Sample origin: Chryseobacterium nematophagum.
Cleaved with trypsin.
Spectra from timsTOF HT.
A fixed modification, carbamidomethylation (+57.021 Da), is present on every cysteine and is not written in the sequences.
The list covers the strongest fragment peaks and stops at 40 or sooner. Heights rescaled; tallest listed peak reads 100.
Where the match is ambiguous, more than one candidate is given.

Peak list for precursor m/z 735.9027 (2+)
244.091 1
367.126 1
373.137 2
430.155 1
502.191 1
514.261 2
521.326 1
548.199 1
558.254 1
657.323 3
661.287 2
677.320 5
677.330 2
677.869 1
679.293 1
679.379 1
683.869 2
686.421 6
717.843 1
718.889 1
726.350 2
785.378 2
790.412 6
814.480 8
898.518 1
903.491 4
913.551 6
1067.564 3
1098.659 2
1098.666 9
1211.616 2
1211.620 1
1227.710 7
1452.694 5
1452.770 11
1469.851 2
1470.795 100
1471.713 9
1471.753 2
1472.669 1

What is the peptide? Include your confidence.
1. NEEGKVQGLIVER, high

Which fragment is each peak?
244.091 -> b2, 373.137 -> b3, 430.155 -> b4, 521.326 -> y9^2, 558.254 -> b5, 657.323 -> b6, 686.421 -> y6, 785.378 -> b7, 814.480 -> y7, 913.551 -> y8, 1098.666 -> y10, 1227.710 -> y11, 1470.795 -> prec
Likely interfering peptide: EEGSYLLYTHEK [z=2] - 514.261 -> y4, 677.330 -> y5, 679.293 -> b6, 790.412 -> y6, 903.491 -> y7